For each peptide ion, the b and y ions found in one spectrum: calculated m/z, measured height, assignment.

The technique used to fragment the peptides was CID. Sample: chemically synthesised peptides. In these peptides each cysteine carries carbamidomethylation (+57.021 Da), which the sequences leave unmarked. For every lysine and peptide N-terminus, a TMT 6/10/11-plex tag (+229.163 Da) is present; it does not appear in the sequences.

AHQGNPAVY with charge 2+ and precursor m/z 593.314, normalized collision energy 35
(281.1496 10) (y2), (369.1982 150) (b5++)
(417.7246 180) (b6++), (438.2662 40) (b2)
(449.2395 70) (y4), (453.2432 950) (b7++)
(502.7774 1000) (b8++), (566.3248 20) (b3)
(623.3463 10) (b4), (737.3892 200) (b5)
(905.4791 20) (b7)

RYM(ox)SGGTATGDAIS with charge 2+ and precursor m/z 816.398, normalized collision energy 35
(386.2713 20) (b1), (499.7500 20) (b7++)
(535.2686 20) (b8++), (563.2672 10) (y6)
(585.7924 20) (b9++), (614.3031 210) (b10++)
(671.8166 1000) (b11++), (696.3701 20) (b3)
(707.3351 700) (b12++), (763.8772 700) (b13++)
(792.3734 10) (y9), (998.4927 10) (b7)
(1069.5298 30) (b8), (1170.5775 20) (b9)
(1342.6259 10) (b11), (1413.6630 30) (b12)

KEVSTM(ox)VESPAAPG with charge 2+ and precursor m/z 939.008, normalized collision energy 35
(587.4281 10) (b1), (625.3649 20) (b7++)
(689.8862 70) (b8++), (733.4023 100) (b9++)
(815.5391 10) (b3), (817.4472 180) (b11++)
(852.9658 1000) (b12++), (901.4921 40) (b13++)
(902.5712 30) (b4), (1378.7653 20) (b8)
(1465.7972 40) (b9)

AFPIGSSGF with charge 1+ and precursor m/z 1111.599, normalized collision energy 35
(448.2757 1000) (b2), (454.1932 40) (y5)
(545.3285 170) (b3), (567.2773 30) (y6)
(658.4125 690) (b4), (664.3301 900) (y7)
(715.4340 410) (b5), (802.4661 570) (b6)
(811.3985 850) (y8), (889.4981 690) (b7)
(946.5195 600) (b8)